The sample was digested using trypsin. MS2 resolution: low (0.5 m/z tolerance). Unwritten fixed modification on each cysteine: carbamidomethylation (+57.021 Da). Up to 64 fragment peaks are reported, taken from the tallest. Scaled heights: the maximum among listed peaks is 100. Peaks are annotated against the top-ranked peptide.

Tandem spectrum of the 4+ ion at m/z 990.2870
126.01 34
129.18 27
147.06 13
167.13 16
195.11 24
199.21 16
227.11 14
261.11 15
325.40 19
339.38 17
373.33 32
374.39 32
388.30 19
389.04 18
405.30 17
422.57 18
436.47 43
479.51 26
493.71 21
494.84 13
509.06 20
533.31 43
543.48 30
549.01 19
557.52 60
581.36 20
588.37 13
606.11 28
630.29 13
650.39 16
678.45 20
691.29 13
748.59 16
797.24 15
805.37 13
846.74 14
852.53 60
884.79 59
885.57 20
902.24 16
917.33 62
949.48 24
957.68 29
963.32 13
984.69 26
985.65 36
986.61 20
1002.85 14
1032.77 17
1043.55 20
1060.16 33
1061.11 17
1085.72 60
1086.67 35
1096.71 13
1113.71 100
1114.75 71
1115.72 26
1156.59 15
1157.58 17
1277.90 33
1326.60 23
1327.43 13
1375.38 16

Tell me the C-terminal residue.
Residue: lysine (K).

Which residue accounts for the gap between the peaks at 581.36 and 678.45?
Observed difference: 97.09. Matching residue: proline (P). Residue mass: 97.05.

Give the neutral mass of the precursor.
Neutral mass: 3957.119 Da; formula: (m/z − 1.00728) × 4.

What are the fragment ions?
1113.71 b10, 1114.75 b10 iso1, 557.52 b10++, 852.53 y23+++, 884.79 y24+++, 985.65 b9, 1277.90 y23++, 1060.16 y19++, 374.39 y3, 957.68 a9, 606.11 b11++, 129.18 a1 or y1-H2O, 949.48 y26+++, 1326.60 y24++, 581.36 b5, 986.61 b9 iso1, 1043.55 y9, 678.45 b6, 388.30 b7++, 1156.59 y10, 261.11 y2, 588.37 y5, 147.06 y1, 963.32 y17++, 1096.71 b10-NH3

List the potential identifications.
RKPQAPPPLQPPPPPLQPPPRTPSDDLPWGDLTLNK - 0.99

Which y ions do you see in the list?
y1, y2, y3, y5, y9, y10, y17, y19, y23, y24 and y26.